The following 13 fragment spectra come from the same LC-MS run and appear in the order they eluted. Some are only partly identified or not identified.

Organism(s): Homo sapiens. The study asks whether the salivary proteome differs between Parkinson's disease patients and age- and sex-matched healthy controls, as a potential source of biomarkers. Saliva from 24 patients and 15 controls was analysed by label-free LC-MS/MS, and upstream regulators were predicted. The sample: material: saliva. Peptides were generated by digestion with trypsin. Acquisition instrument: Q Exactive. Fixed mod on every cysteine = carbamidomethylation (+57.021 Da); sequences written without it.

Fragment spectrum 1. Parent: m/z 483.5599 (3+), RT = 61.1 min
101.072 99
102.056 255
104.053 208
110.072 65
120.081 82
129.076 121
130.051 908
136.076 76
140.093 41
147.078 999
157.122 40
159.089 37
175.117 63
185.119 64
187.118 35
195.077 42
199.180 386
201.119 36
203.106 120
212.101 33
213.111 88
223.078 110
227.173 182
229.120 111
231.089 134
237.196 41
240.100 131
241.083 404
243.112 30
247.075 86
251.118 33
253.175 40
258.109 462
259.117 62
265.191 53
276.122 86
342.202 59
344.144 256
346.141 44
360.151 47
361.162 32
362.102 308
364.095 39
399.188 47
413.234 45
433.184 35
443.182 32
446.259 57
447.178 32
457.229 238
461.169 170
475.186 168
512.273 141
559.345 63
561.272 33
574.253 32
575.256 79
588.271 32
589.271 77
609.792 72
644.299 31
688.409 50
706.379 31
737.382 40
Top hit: TEDYDHEITGLR (confidence 0.55)
Fragment ions:
102.056,imm. E
110.072,imm. H
136.076,imm. Y
175.117,y1
203.106,a2
413.234,y7^2
559.345,y5
609.792,y10^2
688.409,y6

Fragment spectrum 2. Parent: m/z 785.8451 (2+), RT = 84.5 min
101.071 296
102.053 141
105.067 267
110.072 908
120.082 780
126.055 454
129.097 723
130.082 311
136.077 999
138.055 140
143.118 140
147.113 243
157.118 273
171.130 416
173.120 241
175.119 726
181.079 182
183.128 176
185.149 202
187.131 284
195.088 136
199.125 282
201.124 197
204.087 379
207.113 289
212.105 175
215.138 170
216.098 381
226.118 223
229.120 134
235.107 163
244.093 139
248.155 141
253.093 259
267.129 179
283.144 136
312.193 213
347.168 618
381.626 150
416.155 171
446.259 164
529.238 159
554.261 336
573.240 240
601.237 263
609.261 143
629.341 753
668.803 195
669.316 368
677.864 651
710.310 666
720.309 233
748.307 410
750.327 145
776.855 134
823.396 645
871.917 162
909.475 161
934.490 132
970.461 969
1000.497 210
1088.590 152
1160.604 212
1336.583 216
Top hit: AYGDGHFITFDGDR (confidence 0.90)
PTMs: none
Fragment ions:
110.072,imm. H
120.082,imm. F
136.077,imm. Y
175.119,y1
195.088,GH internal
207.113,a2
215.138,IT internal
235.107,b2
347.168,y3
554.261,y9^2
573.240,a6
601.237,b6
609.261,y5
668.803,y12^2
710.310,y6
720.309,a7
748.307,b7
750.327,y13^2
776.855,p-H2O^2
823.396,y7
970.461,y8
1336.583,y12

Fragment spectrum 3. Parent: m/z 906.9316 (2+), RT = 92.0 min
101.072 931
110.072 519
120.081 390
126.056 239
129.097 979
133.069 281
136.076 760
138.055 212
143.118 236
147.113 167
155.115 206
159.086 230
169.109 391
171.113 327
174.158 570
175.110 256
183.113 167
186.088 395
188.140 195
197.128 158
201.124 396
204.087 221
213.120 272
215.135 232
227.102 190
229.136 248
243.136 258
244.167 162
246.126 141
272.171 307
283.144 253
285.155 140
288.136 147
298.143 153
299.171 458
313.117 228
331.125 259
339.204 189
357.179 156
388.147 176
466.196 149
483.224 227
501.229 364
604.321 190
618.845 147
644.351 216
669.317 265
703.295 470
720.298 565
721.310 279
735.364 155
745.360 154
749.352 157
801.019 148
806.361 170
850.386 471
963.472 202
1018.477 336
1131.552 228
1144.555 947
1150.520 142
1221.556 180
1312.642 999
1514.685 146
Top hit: LGQSDPAPLQHQMDIY (confidence 0.80)
Fragment ions:
101.072,imm. Q
110.072,imm. H
136.076,imm. Y
143.118,a2
171.113,b2
299.171,b3
331.125,QSD internal
339.204,PLQ internal
388.147,GQSD internal
483.224,b5-H2O
501.229,b5
604.321,PLQHQ internal
644.351,PAPLQH internal
669.317,b7
749.352,b8-NH3
806.361,y6
850.386,y15^2
1144.555,b11
1312.642,y11
1514.685,y13

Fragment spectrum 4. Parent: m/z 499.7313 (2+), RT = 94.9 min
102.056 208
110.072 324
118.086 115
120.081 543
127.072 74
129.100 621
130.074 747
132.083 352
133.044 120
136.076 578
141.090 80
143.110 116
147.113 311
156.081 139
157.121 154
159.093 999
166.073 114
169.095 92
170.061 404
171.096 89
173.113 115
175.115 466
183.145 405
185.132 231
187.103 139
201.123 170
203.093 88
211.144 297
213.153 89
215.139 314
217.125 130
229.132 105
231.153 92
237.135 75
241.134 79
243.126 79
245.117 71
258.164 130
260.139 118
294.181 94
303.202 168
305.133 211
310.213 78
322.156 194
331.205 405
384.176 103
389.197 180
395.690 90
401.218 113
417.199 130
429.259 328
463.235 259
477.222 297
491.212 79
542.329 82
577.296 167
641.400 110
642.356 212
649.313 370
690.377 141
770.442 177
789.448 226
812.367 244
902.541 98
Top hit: WYWCGVK (confidence 0.85)
PTMs: only the fixed ones
Fragment ions:
133.044,imm. C(cam)
136.076,imm. Y
147.113,y1
159.093,imm. W
303.202,y3
322.156,a2
463.235,y4
491.212,p-NH3^2
649.313,y5
812.367,y6

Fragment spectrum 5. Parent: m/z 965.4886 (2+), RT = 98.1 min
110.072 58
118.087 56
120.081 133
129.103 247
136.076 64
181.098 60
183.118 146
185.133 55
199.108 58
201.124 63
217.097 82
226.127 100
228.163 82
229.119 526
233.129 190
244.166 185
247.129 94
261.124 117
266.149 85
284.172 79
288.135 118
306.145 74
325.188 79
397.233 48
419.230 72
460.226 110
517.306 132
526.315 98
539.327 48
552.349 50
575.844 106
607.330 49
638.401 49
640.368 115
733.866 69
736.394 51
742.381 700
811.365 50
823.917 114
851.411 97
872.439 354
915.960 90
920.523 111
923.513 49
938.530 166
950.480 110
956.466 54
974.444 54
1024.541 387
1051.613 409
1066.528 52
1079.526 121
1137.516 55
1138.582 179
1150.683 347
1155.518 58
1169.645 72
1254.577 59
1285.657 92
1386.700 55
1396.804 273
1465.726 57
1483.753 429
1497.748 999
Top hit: VSPYPTFNPSSDVAALHK (confidence 0.99)
PTMs: none
Fragment ions:
110.072,imm. H
120.081,imm. F
129.103,y1-H2O
136.076,imm. Y
266.149,b3-H2O
284.172,y2
539.327,y5
638.401,y6
733.866,y14-NH3^2
736.394,y7-NH3
742.381,y14^2
823.917,y15^2
872.439,y16^2
915.960,y17^2
1024.541,y10
1138.582,y11
1285.657,y12
1386.700,y13
1465.726,y14-H2O
1483.753,y14

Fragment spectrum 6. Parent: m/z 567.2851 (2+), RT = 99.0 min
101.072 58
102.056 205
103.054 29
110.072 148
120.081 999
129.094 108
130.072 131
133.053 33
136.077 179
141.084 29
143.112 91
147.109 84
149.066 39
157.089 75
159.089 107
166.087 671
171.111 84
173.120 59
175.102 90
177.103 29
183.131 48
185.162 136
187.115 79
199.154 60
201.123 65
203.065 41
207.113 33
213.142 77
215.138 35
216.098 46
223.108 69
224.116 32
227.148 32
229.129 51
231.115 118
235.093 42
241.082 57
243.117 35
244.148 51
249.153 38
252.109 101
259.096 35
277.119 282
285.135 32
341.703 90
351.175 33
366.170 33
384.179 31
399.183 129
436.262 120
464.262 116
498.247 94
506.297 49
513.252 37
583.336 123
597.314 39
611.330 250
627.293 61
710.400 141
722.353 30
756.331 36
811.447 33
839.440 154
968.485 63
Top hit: LVNHFVEEF (confidence 0.98)
PTMs: none
Fragment ions:
102.056,imm. E
110.072,imm. H
120.081,imm. F
166.087,y1
224.116,NH-CO internal
252.109,NH internal
277.119,y2-H2O
285.135,HF internal
351.175,VNH internal
464.262,b4
498.247,VNHF internal
583.336,a5
611.330,b5
710.400,b6
811.447,a7
839.440,b7
968.485,b8

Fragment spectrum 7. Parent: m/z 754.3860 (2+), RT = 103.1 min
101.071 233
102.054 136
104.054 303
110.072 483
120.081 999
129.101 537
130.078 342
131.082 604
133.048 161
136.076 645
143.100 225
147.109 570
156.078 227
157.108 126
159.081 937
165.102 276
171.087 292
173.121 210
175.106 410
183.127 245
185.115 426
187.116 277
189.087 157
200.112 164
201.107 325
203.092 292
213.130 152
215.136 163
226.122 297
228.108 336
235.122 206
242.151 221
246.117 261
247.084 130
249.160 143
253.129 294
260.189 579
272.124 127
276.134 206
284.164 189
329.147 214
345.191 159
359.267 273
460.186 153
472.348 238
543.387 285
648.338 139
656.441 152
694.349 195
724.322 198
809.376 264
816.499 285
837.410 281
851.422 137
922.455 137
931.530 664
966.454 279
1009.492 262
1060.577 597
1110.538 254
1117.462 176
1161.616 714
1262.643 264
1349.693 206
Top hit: SASTTEDCIALVLK (confidence 0.99)
PTMs: only the fixed ones
Fragment ions:
102.054,imm. E
129.101,y1-H2O
131.082,a2
329.147,b4-H2O
359.267,y3
460.186,DCIA internal
472.348,y4
543.387,y5
816.499,y7
931.530,y8
1060.577,y9
1161.616,y10
1262.643,y11
1349.693,y12

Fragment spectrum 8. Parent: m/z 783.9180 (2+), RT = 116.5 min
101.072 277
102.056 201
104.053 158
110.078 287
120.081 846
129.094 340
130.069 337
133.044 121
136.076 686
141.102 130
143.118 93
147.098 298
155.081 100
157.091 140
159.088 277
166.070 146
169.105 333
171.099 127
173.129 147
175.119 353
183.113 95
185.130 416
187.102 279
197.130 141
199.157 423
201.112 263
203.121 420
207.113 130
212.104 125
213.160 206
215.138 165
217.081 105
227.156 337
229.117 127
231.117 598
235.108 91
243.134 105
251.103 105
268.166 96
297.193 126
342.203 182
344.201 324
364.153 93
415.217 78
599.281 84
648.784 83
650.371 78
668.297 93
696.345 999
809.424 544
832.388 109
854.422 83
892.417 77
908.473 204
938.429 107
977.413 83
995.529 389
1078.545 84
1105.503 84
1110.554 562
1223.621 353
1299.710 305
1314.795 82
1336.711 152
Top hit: MVLLDSVLPESAHR (confidence 0.99)
PTMs: none
Fragment ions:
102.056,imm. E
104.053,imm. M
175.119,y1
203.121,a2
231.117,b2
342.203,LLD internal
344.201,b3
415.217,LDSV internal
599.281,y5
696.345,y6
809.424,y7
995.529,y9
1110.554,y10
1223.621,y11
1336.711,y12

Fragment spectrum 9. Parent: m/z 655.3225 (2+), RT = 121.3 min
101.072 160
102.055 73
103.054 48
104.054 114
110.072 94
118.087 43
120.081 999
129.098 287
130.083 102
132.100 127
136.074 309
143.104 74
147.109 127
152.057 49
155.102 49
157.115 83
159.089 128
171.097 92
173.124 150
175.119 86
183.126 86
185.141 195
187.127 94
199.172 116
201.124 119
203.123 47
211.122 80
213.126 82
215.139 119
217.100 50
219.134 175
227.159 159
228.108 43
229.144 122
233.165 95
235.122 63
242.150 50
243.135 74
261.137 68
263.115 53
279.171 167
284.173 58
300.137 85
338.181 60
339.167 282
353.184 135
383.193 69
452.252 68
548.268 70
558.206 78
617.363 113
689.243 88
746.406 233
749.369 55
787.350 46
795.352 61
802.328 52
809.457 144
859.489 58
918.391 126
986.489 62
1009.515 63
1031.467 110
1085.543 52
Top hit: TKPSDEEMLFI (confidence 0.60)
Fragment ions:
102.055,imm. E
104.054,imm. M
120.081,imm. F
132.100,y1
213.126,b2-NH3
279.171,y2
558.206,PSDEE internal
689.243,PSDEEM internal
787.350,b7
918.391,b8
1031.467,b9

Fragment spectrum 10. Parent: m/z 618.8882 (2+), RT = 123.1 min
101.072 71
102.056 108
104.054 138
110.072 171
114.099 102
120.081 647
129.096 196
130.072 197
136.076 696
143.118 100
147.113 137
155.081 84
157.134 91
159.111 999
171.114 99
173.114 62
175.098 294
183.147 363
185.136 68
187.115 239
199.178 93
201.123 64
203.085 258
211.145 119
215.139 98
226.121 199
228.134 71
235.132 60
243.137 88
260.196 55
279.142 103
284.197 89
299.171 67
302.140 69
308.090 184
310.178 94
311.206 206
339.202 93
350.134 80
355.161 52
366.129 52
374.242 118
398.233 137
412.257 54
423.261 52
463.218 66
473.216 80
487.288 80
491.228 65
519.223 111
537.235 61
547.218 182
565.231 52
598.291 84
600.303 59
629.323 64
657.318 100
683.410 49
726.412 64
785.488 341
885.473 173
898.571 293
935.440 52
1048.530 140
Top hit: AGPIIGQIINLK (confidence 0.80)
Fragment ions:
101.072,a2
147.113,y1
226.121,b3
260.196,y2
311.206,a4
339.202,b4
374.242,y3
785.488,y7
898.571,y8

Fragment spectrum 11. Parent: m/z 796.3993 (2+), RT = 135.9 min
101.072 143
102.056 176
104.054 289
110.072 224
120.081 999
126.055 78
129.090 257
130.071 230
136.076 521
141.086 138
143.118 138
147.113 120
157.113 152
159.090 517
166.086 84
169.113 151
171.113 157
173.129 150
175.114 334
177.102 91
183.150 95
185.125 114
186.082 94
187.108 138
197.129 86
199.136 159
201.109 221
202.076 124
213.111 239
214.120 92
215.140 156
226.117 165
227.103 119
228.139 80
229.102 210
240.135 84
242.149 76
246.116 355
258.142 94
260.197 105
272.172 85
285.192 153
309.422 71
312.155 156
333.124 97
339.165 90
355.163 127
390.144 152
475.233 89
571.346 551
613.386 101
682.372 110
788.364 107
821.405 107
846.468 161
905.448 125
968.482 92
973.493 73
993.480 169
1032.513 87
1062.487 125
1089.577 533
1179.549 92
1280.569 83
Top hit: MNSGIGWFQPDVLK (confidence 0.99)
PTMs: none
Fragment ions:
101.072,imm. Q
104.054,imm. M
120.081,imm. F
147.113,y1
159.090,imm. W
260.197,y2
312.155,PDV internal
333.124,b3
390.144,b4
571.346,y5
682.372,y6-NH3
846.468,y7
1089.577,y9

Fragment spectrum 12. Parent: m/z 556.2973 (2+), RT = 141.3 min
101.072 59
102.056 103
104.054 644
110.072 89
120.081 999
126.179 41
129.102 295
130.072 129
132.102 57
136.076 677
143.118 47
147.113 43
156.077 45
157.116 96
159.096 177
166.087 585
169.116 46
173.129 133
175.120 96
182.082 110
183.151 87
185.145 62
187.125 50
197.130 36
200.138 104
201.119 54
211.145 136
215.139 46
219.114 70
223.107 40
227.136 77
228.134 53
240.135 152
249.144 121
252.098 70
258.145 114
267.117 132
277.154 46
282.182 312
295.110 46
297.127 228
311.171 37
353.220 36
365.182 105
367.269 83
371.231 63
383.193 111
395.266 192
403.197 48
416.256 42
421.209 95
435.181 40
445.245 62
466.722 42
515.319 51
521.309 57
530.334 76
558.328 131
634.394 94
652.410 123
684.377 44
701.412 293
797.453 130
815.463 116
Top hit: EKPLALYMF (confidence 0.90)
PTMs: none
Fragment ions:
102.056,a1
104.054,imm. M
120.081,imm. F
136.076,imm. Y
166.087,y1
183.151,PL-CO internal
211.145,PL internal
240.135,b2-H2O
258.145,b2
267.117,YM-CO internal
277.154,LY internal
282.182,PLA internal
295.110,YM internal
297.127,y2
395.266,PLAL internal
521.309,b5-H2O
558.328,PLALY internal
634.394,b6-H2O
652.410,b6
797.453,b7-H2O
815.463,b7

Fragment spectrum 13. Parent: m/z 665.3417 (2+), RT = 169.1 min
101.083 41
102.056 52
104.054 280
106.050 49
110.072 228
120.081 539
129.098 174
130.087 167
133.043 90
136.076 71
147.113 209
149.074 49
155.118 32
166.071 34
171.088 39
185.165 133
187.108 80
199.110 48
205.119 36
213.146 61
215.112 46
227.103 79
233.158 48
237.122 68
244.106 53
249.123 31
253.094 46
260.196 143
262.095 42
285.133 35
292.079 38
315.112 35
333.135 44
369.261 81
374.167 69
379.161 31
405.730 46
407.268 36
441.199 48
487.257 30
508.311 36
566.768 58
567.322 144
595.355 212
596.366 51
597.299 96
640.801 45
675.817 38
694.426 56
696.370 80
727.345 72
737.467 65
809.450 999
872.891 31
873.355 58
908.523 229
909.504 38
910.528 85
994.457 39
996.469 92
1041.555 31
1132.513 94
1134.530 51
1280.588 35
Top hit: no peptide assigned